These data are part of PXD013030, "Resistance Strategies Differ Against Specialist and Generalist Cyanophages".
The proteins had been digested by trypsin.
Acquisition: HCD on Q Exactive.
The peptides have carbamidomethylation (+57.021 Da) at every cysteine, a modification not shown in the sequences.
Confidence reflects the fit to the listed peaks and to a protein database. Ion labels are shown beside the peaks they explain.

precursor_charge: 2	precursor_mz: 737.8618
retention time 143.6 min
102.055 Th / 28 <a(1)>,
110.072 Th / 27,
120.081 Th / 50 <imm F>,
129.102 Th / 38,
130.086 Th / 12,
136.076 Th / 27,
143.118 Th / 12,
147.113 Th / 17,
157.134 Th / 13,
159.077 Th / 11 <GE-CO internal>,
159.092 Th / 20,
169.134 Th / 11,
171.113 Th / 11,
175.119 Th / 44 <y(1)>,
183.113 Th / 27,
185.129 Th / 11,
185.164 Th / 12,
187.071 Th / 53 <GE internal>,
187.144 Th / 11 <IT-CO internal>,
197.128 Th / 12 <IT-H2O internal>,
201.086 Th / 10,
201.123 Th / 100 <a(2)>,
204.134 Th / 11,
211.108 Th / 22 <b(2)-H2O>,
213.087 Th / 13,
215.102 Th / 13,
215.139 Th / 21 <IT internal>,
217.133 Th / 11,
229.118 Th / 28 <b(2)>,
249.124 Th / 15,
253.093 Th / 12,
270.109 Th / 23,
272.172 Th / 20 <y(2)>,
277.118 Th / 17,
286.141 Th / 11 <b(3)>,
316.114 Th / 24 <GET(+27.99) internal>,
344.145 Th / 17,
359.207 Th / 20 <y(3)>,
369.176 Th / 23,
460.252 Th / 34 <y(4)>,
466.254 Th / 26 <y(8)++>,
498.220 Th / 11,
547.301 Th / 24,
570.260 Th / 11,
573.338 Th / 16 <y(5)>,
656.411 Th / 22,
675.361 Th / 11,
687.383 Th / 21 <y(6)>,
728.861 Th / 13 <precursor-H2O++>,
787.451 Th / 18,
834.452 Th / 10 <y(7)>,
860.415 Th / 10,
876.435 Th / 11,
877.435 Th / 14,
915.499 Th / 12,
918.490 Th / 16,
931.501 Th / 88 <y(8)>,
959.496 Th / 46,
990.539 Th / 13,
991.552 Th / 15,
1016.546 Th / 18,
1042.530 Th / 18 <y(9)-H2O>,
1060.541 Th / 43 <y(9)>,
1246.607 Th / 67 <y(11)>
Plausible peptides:
* EVGET(+27.99)PFNITSPR (very likely)
Chemical formula: C64H99N17O23
Error: -0.6 ppm
Share of listed intensity explained: 55%
Cleavages seen: 11 of 12
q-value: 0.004
Precursor neutral mass: 1473.709 Da
Order taken from the database: E1-V2